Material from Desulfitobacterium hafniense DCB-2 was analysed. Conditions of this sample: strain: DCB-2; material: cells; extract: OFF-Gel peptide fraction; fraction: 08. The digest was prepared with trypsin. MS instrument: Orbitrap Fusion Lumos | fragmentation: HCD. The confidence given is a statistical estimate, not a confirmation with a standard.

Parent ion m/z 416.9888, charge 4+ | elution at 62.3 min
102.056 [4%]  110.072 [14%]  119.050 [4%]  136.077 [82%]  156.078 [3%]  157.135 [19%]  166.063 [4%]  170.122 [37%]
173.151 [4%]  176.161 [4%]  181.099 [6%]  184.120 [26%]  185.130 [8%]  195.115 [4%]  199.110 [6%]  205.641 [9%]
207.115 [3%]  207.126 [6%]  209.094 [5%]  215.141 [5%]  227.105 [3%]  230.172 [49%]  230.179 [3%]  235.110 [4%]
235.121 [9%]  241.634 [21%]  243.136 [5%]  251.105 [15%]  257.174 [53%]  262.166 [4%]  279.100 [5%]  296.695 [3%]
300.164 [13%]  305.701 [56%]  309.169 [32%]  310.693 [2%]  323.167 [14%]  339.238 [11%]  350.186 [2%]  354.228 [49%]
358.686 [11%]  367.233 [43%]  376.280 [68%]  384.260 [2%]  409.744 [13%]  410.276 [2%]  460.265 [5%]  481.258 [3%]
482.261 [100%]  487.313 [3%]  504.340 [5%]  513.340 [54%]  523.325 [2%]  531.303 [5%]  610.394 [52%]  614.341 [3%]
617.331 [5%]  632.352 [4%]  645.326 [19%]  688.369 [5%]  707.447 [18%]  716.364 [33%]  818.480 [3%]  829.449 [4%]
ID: [TMT6plex]-HDYAIEPPHK[TMT6plex]
Match confidence: confident
PTMs: a TMT 6/10/11-plex tag on the N-terminus and a TMT 6/10/11-plex tag on K10; Theoretical neutral mass: 1663.9088 Da; Precursor error: +10.4 ppm; Explained intensity: 85%
Ions assigned:
m/z 376.280: y1
m/z 513.340: y2
m/z 257.174: y2^2
m/z 610.394: y3
m/z 305.701: y3^2
m/z 707.447: y4
m/z 354.228: y4^2
m/z 367.233: b1
m/z 184.120: b1^2
m/z 482.261: b2
m/z 241.634: b2^2
m/z 645.326: b3
m/z 323.167: b3^2
m/z 716.364: b4
m/z 358.686: b4^2
m/z 829.449: b5
m/z 818.480: y5-18
m/z 409.744: y5-18^2
m/z 339.238: a1
m/z 617.331: a3
m/z 688.369: a4
m/z 157.135: int AI-28
m/z 185.130: int AI
m/z 195.115: int PP
m/z 199.110: int EP-28
m/z 207.115: int YA-28
m/z 207.126: int PH-28
m/z 209.094: int EP-18
m/z 215.141: int IE-28
m/z 227.105: int EP
m/z 235.110: int YA
m/z 235.121: int PH
m/z 243.136: int IE
m/z 251.105: int DY-28
m/z 279.100: int DY
m/z 102.056: immonium E
m/z 110.072: immonium H
m/z 136.077: immonium Y
m/z 230.172: whole tag